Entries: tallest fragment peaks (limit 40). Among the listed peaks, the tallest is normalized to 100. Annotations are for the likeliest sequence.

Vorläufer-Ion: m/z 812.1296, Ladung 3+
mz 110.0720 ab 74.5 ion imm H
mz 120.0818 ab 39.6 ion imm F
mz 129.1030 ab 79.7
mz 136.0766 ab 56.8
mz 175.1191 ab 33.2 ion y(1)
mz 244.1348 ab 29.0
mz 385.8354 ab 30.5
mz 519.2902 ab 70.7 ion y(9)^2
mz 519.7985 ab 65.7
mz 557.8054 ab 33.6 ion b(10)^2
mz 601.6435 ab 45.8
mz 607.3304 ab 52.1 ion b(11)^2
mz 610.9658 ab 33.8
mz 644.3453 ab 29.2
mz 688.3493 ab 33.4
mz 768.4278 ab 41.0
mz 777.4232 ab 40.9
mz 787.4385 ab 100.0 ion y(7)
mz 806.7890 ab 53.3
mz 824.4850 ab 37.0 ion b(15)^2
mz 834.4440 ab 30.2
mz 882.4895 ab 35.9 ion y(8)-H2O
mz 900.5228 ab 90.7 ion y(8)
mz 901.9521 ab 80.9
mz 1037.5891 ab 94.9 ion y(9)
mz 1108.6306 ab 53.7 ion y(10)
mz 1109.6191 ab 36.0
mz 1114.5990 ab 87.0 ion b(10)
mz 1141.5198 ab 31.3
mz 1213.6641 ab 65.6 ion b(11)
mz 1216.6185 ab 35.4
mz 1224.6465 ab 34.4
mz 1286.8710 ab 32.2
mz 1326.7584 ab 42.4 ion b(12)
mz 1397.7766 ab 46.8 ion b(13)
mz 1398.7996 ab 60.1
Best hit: LETGRFEPALVLAHLDALALER
Confidence: good, 90%
Mass error: +11.9 ppm
Cleavages seen: 7 of 21
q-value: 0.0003
Measured neutral mass: 2433.367 Da
Residues the ladder does not order: L1-L10, D16-E21

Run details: Conditions of this sample: material: cells; genotype: wild type; treatment: electron donor: ethanol; dose: 20 mM; medium: sulfate basal medium with cobalt and vitamin B12; time: mid-exponential phase. Protease: trypsin. MS instrument: Orbitrap Exploris 480 | fragmentation: HCD.